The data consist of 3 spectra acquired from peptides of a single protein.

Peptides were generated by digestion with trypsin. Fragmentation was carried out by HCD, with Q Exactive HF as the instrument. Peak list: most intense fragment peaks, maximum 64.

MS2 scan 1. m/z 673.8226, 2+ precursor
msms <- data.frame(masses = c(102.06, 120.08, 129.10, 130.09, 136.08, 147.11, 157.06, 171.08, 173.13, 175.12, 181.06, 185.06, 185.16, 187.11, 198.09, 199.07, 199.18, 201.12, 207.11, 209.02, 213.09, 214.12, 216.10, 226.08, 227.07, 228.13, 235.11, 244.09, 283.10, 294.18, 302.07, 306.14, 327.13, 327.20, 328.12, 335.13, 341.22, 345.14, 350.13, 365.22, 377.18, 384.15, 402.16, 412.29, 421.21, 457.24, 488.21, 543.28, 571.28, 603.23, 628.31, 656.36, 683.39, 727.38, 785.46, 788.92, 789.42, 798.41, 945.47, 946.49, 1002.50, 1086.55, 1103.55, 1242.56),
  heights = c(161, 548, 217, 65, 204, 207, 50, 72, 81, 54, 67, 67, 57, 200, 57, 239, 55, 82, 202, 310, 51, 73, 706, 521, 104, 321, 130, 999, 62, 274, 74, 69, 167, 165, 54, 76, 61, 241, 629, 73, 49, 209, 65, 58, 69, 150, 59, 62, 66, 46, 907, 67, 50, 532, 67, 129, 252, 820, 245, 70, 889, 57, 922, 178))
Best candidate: NETGFAVGNYFK - 99%
Ions assigned: immonium E at 102.06, immonium F at 120.08, y1-H2O at 129.10, y1-NH3 at 130.09, immonium Y at 136.08, y1 at 147.11, a2 at 216.10, b2-H2O at 226.08, b2-NH3 at 227.07, internal-AVG at 228.13, b2 at 244.09, y2 at 294.18, internal-TGF at 306.14, b3-H2O at 327.13, b3-NH3 at 328.12, internal-GNY at 335.13, b3 at 345.14, internal-TGFA at 377.18, b4-H2O at 384.15, b4 at 402.16, y3 at 457.24, y10-H2O 2+ at 543.28, y4 at 571.28, b6-NH3 at 603.23, y5 at 628.31, y6 at 727.38, y7 at 798.41, y9 at 1002.50, y10 at 1103.55

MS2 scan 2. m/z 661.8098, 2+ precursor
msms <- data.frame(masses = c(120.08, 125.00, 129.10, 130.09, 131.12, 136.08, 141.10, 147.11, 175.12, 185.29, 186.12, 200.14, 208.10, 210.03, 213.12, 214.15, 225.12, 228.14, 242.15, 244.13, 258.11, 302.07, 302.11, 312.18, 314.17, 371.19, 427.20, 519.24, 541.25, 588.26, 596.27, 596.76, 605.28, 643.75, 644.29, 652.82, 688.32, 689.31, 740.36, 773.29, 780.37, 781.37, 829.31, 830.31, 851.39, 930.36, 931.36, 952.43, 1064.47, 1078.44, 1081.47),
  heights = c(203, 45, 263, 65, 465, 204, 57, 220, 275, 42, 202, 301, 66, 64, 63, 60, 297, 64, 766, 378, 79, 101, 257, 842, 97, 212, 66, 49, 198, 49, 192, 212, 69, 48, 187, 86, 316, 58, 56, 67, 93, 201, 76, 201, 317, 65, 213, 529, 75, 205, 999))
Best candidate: LQETYFNDHR - 99%
Ions assigned: immonium F at 120.08, immonium Y at 136.08, y1 at 175.12, a2 at 214.15, b2-NH3 at 225.12, b2 at 242.15, internal-QE at 258.11, y2 at 312.18, b3 at 371.19, y3 at 427.20, y4 at 541.25, y9-H2O 2+ at 596.27, y9-NH3 2+ at 596.76, y5 at 688.32, y6 at 851.39, y7 at 952.43, y8 at 1081.47

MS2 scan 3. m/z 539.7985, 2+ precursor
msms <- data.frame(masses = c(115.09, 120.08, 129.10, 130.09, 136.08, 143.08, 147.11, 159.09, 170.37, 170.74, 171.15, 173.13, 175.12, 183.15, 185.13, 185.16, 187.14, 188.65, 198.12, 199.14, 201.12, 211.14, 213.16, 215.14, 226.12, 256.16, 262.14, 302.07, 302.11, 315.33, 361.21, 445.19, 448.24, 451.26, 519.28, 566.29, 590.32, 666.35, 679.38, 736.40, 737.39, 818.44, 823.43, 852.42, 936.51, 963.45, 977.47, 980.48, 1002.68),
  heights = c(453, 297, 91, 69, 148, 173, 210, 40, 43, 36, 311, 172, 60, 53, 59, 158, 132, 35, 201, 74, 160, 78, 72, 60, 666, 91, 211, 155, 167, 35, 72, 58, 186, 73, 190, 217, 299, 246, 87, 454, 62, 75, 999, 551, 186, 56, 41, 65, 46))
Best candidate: AALSGLDYIR - 99%
Ions assigned: a2 at 115.09, immonium Y at 136.08, b2 at 143.08, y1 at 175.12, b3 at 256.16, y3 at 451.26, y4 at 566.29, y5 at 679.38, y6 at 736.40, y7 at 823.43, y8 at 936.51

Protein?
Putative competence-damage inducible protein (cinA, A0A3Q8CJY7, Liquorilactobacillus hordei).

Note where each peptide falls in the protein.
NETGFAVGNYFK (129-140), LQETYFNDHR (169-178), AALSGLDYIR (400-409).

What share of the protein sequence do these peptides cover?
32/412 residues (8%).